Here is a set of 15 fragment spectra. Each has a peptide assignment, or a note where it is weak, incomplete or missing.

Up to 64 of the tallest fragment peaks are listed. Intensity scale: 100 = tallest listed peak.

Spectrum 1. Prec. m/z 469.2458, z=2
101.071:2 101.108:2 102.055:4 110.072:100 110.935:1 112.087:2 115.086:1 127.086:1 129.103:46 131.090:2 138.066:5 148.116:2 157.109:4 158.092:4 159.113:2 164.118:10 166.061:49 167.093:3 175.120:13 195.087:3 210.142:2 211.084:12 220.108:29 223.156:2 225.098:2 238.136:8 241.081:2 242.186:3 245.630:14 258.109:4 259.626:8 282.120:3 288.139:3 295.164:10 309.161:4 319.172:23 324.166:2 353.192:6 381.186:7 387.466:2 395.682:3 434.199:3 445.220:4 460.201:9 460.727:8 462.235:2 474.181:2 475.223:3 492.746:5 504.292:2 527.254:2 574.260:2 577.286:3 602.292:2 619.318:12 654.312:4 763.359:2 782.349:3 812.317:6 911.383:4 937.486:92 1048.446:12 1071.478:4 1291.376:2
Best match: RIYAN(deam)GSR, 50%
Assignments: [(937.486, "p"), (319.172, "y3"), (175.120, "y1"), (619.318, "b5"), (460.727, "p-NH3++"), (158.092, "y1-NH3"), (157.109, "y1-H2O"), (434.199, "y4"), (112.087, "imm(R-NH3)"), (504.292, "b4"), (602.292, "b5-NH3")]

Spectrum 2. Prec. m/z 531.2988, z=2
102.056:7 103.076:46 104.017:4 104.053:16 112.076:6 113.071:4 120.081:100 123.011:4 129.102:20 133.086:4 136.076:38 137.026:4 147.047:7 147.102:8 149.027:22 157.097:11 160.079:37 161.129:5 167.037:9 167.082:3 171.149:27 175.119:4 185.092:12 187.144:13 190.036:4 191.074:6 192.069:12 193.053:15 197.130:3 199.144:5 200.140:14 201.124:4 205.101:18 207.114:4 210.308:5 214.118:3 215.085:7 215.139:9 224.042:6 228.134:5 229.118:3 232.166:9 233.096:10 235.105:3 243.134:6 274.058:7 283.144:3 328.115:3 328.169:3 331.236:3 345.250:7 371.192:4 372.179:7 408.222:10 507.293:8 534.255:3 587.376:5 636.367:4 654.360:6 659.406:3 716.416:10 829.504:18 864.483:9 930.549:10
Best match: no confident match

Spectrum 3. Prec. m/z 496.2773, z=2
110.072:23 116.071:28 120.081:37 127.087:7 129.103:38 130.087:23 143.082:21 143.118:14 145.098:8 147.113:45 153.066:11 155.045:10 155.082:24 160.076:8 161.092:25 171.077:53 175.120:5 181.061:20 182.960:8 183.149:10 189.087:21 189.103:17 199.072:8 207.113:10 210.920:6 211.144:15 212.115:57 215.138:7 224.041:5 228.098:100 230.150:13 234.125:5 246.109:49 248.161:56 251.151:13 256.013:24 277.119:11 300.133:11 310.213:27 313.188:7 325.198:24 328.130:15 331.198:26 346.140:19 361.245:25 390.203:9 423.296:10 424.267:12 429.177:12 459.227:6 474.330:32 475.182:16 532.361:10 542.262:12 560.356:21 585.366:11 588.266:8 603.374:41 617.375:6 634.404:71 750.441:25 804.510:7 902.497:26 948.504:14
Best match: AT(-h2o)SFELLTK, 70%; or ATS(-h2o)FELLTK, 20%
Protein match: Lysine--tRNA ligase (lysS, P37477)
Assignments (top candidate): [(248.161, "y2"), (147.113, "y1"), (603.374, "y5"), (129.103, "y1-H2O"), (120.081, "imm(F)"), (474.330, "y4"), (902.497, "y8-H2O"), (750.441, "y6"), (361.245, "y3"), (155.082, "b2"), (130.087, "y1-NH3"), (230.150, "y2-H2O"), (585.366, "y5-H2O"), (390.203, "int FEL"), (127.087, "a2")]

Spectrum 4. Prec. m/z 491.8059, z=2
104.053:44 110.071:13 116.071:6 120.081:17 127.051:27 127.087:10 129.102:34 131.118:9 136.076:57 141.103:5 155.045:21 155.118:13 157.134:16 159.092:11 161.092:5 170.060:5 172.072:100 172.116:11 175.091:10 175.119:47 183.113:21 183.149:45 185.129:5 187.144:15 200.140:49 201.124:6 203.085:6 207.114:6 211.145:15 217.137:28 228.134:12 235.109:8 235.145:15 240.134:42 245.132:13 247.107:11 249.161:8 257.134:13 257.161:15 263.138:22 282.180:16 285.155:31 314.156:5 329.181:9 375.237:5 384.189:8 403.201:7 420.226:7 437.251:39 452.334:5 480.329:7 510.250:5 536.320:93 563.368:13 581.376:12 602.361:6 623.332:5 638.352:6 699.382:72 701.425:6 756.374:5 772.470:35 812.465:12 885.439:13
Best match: PIAVLNSLR, 65%
Assignments: [(175.119, "y1"), (183.149, "a2"), (772.470, "y7"), (282.180, "b3"), (211.145, "b2"), (701.425, "y6"), (602.361, "y5"), (375.237, "y3")]

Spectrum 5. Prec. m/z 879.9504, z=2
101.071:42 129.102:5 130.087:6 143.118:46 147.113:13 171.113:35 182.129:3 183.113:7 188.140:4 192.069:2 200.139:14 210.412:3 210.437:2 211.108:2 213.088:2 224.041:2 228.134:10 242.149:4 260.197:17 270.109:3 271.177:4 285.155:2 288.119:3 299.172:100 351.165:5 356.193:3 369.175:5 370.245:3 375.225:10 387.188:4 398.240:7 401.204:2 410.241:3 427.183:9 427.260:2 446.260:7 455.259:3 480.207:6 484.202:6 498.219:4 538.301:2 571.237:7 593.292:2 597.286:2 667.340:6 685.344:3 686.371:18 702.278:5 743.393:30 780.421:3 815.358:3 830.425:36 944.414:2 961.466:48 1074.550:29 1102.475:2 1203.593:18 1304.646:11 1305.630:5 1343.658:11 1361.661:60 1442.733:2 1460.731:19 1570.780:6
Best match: GIQVGTEIMSGPE(me)ADIK, 90%
Formula: C75H127N19O27S
Error: -0.4 ppm
Protein match: Large ribosomal subunit protein uL2 (rplB, P42919)
Assignments: [(299.172, "b3"), (1361.661, "y13"), (961.466, "y9"), (143.118, "a2"), (101.071, "imm(Q)"), (830.425, "y8"), (171.113, "b2"), (743.393, "y7"), (1074.550, "y10"), (1460.731, "y14"), (686.371, "y6"), (1203.593, "y11"), (260.197, "y2"), (200.139, "int QV-CO"), (147.113, "y1"), (1304.646, "y12"), (1343.658, "y13-H2O"), (228.134, "int QV"), (375.225, "y3"), (427.183, "int PE(me)AD"), (398.240, "b4"), (446.260, "y4"), (130.087, "y1-NH3"), (667.340, "b7-H2O"), (1570.780, "y15-H2O"), (369.175, "int GPE(me)A"), (129.102, "y1-H2O"), (242.149, "int IQ"), (271.177, "a3"), (387.188, "int VGTE"), (455.259, "b5"), (270.109, "int GTE-H2O"), (370.245, "a4"), (288.119, "int GTE"), (780.421, "b8-H2O"), (285.155, "int QVG"), (538.301, "b6-H2O"), (401.204, "int GTEI"), (593.292, "y11-H2O++")]

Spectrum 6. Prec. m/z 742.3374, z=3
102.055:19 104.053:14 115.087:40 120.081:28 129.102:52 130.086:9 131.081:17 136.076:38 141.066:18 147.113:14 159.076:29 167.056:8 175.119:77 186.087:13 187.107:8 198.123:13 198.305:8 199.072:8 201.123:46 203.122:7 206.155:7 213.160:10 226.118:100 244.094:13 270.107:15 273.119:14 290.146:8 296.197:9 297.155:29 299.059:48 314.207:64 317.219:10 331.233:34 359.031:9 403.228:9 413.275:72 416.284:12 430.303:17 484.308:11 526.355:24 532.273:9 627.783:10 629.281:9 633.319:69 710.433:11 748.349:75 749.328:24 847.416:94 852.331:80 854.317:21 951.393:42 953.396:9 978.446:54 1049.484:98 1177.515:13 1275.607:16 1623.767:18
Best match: ASENAEIDVPQAMVDTELDR plus a sodium ion in place of a proton (+21.982 Da), site not determined, 90%
Protein match: Trigger factor (tig, P80698)
Assignments: [(226.118, "int PQ"), (1049.484, "y9"), (847.416, "y7"), (852.331, "b8"), (175.119, "y1"), (748.349, "y6"), (633.319, "y5"), (978.446, "y8"), (951.393, "b9"), (297.155, "int PQA"), (159.076, "b2"), (102.055, "imm(E)"), (141.066, "b2-H2O"), (1623.767, "y14"), (131.081, "a2"), (270.107, "b3-H2O"), (104.053, "imm(M)"), (273.119, "y2-NH3"), (198.123, "int PQ-CO"), (244.094, "int EN"), (186.087, "int NA"), (403.228, "y3"), (532.273, "y4"), (290.146, "y2")]

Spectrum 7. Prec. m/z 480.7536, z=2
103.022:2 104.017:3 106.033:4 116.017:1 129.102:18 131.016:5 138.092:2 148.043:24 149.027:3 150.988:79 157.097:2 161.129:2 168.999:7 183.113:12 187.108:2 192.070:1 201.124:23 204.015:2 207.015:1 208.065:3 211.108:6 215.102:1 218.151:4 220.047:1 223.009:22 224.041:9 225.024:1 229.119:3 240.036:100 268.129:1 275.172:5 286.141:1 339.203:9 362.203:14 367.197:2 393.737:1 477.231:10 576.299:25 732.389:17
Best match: none found

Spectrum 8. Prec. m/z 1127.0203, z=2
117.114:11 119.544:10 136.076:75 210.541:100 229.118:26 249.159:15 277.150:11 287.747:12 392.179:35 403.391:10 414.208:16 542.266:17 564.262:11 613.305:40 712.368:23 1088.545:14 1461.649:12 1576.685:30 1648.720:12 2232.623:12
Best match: IDYLTADEEDNYVVAQAN(-nh3)AR, 35%
Assignments: [(136.076, "imm(Y)"), (613.305, "y6"), (392.179, "b3"), (1576.685, "y14"), (229.118, "b2"), (712.368, "y7"), (542.266, "y5"), (414.208, "y4"), (1088.545, "y10"), (1461.649, "y13")]

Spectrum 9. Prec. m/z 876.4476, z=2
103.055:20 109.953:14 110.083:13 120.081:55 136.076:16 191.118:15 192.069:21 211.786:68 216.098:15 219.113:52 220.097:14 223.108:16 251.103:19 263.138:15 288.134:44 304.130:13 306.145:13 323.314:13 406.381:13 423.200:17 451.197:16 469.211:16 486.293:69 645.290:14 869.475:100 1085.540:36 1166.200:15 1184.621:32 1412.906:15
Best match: FASYVVTDPANTPLEK, 90%
Formula: C80H122N18O26
Error: +1.6 ppm
Protein match: DNA-directed RNA polymerase subunit beta' (rpoC, P37871)
Assignments: [(869.475, "y8"), (486.293, "y4"), (120.081, "imm(F)"), (219.113, "b2"), (288.134, "b3-H2O"), (1085.540, "y10"), (1184.621, "y11"), (251.103, "int SY"), (136.076, "imm(Y)"), (223.108, "int SY-CO"), (451.197, "b4-H2O"), (469.211, "b4"), (216.098, "int NT"), (191.118, "a2"), (263.138, "int YV"), (306.145, "b3")]

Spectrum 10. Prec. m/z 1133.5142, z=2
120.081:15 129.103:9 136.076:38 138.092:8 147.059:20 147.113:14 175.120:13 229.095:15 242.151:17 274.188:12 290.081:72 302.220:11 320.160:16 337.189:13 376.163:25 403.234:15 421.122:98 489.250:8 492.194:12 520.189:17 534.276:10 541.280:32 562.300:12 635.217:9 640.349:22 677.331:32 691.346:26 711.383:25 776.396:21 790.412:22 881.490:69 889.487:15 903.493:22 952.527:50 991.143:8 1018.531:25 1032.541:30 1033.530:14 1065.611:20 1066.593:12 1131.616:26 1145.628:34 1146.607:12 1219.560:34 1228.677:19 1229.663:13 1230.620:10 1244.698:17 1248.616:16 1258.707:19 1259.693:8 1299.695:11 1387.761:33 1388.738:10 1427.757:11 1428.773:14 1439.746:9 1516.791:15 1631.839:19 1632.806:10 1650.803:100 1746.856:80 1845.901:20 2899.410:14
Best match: C[+71.0371]DMVDDEELLE[+14.0157]LVE[+14.0157]MEVR, 25%; or C[+71.0371]DMVDDEE[+14.0157]LLELVE[+14.0157]MEVR, 10%
Assignments (top candidate): [(421.122, "b3"), (1746.856, "y14"), (290.081, "b2"), (1145.628, "y9"), (1387.761, "y11"), (677.331, "y5"), (1032.541, "y8"), (776.396, "y6"), (1845.901, "y15"), (147.059, "a1"), (1258.707, "y10"), (1631.839, "y13"), (520.189, "b4"), (1516.791, "y12"), (889.487, "y7"), (403.234, "y3"), (175.120, "y1"), (274.188, "y2"), (492.194, "a4"), (534.276, "y4"), (635.217, "b5")]

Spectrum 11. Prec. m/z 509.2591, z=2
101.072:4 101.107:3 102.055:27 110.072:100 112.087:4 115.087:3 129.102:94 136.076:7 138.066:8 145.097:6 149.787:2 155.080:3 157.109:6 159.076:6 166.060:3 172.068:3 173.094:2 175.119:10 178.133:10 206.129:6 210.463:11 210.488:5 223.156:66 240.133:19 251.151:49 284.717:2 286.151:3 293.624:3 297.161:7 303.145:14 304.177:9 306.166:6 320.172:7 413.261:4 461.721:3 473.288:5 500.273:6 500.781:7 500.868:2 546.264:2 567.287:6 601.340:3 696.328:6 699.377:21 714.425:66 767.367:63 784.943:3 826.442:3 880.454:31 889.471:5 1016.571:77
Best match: no peptide assigned

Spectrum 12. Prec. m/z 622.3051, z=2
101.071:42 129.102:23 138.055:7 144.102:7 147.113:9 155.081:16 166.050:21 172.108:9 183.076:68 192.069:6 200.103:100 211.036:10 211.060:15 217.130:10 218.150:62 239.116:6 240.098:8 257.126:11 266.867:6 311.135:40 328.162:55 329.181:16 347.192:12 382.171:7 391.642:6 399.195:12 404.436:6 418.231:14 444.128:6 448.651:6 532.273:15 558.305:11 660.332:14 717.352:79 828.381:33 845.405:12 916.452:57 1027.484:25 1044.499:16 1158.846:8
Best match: AQQAQGGANAE(me)GK, 45%
Assignments: [(200.103, "b2"), (717.352, "y8"), (183.076, "b2-NH3"), (916.452, "y10"), (328.162, "b3"), (101.071, "imm(Q)"), (311.135, "b3-NH3"), (828.381, "y9-NH3"), (1027.484, "y11-NH3"), (129.102, "y1-H2O"), (1044.499, "y11"), (329.181, "y3-H2O"), (532.273, "y5"), (418.231, "y4"), (660.332, "y7"), (399.195, "b4"), (347.192, "y3"), (845.405, "y9"), (257.126, "int QQ"), (172.108, "a2"), (147.113, "y1"), (382.171, "b4-NH3")]

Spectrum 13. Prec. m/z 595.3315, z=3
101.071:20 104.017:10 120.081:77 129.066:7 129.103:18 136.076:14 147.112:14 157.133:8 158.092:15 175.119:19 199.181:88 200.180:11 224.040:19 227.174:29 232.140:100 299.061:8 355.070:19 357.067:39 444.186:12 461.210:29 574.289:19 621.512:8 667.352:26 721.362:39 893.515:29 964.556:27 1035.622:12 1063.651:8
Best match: LIIRPGQDAVFLNN(deam)GR, 99%
Formula: C79H130N24O23
Error: -0.8 ppm
Protein match: Uncharacterized protein YdjI (ydjI, O34789)
Assignments: [(232.140, "y2"), (199.181, "a2"), (120.081, "imm(F)"), (721.362, "y6"), (227.174, "b2"), (461.210, "y4"), (893.515, "b8"), (964.556, "b9"), (101.071, "imm(Q)"), (574.289, "y5"), (175.119, "y1"), (158.092, "y1-NH3"), (444.186, "y4-NH3")]

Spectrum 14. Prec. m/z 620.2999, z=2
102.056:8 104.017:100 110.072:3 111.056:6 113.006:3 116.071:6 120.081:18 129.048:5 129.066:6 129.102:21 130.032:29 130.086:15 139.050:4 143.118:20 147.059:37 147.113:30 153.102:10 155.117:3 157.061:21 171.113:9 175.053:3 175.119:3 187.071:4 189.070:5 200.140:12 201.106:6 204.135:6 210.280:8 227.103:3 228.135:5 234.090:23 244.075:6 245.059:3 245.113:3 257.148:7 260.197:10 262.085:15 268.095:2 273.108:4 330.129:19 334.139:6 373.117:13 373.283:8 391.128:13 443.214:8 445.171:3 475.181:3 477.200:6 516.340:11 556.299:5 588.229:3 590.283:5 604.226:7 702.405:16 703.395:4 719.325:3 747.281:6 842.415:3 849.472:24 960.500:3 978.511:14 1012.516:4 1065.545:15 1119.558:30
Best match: C[+71.0371]SEFGEE[+14.0157]LIK, 40%
Assignments: [(147.059, "a1"), (147.113, "y1"), (849.472, "y7"), (234.090, "a2"), (129.102, "y1-H2O"), (330.129, "int GEE[+14.0157]"), (120.081, "imm(F)"), (702.405, "y6"), (262.085, "b2"), (1065.545, "y9"), (130.086, "y1-NH3"), (978.511, "y8"), (373.117, "b3-H2O"), (391.128, "b3"), (516.340, "y4"), (260.197, "y2"), (102.056, "imm(E)"), (443.214, "int GEE[+14.0157]L"), (373.283, "y3"), (477.200, "int FGEE[+14.0157]"), (244.075, "b2-H2O"), (334.139, "int EFG"), (960.500, "y8-H2O")]

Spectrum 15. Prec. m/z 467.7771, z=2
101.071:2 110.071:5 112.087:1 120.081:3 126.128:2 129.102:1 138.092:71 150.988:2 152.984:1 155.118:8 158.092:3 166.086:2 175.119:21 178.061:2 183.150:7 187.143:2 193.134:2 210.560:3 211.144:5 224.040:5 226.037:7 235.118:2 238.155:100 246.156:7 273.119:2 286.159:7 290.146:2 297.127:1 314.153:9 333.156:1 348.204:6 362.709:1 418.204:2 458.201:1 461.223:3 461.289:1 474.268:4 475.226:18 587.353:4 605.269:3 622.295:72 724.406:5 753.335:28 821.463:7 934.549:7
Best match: IPHEIIGR, 55%; or IPHIEIGR, 5%
Assignments (top candidate): [(175.119, "y1"), (183.150, "a2"), (821.463, "y7"), (934.549, "p"), (348.204, "b3"), (724.406, "y6"), (110.071, "imm(H)"), (211.144, "b2"), (587.353, "y5"), (158.092, "y1-NH3"), (193.134, "b2-H2O"), (362.709, "y6++"), (112.087, "imm(R-NH3)")]

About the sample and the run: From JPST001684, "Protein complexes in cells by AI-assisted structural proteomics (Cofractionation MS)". Species of origin: Bacillus subtilis subsp. subtilis str. 168. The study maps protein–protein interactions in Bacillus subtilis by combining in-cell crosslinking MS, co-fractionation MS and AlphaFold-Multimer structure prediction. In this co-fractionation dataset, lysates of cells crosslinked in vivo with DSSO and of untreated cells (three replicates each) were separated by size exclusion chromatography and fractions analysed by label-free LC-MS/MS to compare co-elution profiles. Digest: trypsin. Mass spectrometer used: Q Exactive.